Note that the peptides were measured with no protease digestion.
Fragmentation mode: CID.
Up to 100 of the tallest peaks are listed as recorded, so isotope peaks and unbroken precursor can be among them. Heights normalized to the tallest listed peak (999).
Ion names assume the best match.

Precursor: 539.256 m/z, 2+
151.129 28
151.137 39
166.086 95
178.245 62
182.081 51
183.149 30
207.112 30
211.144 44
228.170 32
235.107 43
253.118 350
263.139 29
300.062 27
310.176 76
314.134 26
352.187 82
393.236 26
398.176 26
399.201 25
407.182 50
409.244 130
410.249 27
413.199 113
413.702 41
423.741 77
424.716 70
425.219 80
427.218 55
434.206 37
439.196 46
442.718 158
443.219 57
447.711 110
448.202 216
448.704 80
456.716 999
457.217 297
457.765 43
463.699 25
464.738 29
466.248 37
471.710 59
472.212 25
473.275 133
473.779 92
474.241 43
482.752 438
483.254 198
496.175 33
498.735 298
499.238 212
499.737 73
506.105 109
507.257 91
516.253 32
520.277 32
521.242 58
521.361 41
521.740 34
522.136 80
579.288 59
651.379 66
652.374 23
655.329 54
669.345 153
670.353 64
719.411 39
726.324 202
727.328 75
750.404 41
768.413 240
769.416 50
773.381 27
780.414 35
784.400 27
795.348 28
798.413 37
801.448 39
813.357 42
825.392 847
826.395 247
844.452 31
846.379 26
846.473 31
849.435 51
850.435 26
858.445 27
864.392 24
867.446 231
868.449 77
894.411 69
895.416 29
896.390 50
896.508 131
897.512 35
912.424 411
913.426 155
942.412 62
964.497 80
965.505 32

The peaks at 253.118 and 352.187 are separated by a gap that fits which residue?
Gap: 99.069 | Match: valine (V) | Residue mass: 99.068

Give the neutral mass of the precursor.
1076.497 Da, which is the difference m/z − 1.00728 multiplied by 2.

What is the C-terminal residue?
That is phenylalanine (F).

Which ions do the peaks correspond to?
[(166.086, "y1"), (235.107, "y2-H2O"), (253.118, "y2"), (352.187, "y3"), (413.199, "b7²⁺"), (413.702, "b7²⁺ M+1"), (447.711, "b8-H2O²⁺"), (456.716, "b8²⁺"), (457.217, "b8²⁺ M+1"), (507.257, "precursor-CH4SO²⁺"), (579.288, "b5"), (726.324, "b6"), (727.328, "b6 M+1"), (825.392, "b7"), (826.395, "b7 M+1"), (846.379, "y7-H2O"), (864.392, "y7"), (894.411, "b8-H2O"), (895.416, "b8-H2O M+1"), (912.424, "b8"), (913.426, "b8 M+1")]

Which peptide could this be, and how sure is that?
1. NVHDIM[Oxidation]VSF (prob. 99%)
Probably mixed in: LPSEIEVKY/2 at m/z 539.29, with y1 182.081, b2 211.144, y2 310.176, y3 409.244, b4 427.218, b6 669.345, b7 768.413, y6 780.414, y7 867.446, b8 896.508, y8 964.497